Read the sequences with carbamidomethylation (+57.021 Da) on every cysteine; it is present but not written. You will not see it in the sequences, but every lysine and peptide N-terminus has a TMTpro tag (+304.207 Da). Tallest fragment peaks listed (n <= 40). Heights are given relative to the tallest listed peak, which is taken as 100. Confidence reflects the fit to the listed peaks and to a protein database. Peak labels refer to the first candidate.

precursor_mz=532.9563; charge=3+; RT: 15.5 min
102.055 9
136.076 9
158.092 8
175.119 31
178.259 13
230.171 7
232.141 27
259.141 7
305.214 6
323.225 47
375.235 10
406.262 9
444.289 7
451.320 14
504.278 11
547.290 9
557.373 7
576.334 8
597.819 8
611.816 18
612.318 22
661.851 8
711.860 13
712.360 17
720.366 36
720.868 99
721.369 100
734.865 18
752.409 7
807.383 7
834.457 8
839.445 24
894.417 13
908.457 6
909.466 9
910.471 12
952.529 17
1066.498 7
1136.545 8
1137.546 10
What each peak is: imm(E) at 102.055 | y1-NH3 at 158.092 | y1 at 175.119 | y2-NH3 at 259.141 | tag ion at 305.214 | y3 at 375.235 | y4 at 504.278 | b7^2 at 547.290 | b2-NH3 at 557.373 | b8^2 at 611.816 | b8^2 M+1 at 612.318 | y7 at 807.383 | y8 at 894.417 | y10 at 1136.545 | y10 M+1 at 1137.546
Candidate: RLESSSEEVTR
Probability correct: 99%
Molecular formula: C59[13C]7H114N18[15N]2O25
Share of listed intensity explained: 25%
Bond coverage: 6 of 10

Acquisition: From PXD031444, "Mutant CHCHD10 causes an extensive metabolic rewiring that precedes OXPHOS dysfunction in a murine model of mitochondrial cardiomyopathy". The sample analysed here came from Mus musculus. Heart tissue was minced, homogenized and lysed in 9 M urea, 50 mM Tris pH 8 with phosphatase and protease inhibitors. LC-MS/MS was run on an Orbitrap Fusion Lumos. The sample was digested using trypsin. The spectra come from Orbitrap Fusion Lumos, and fragmentation was by HCD.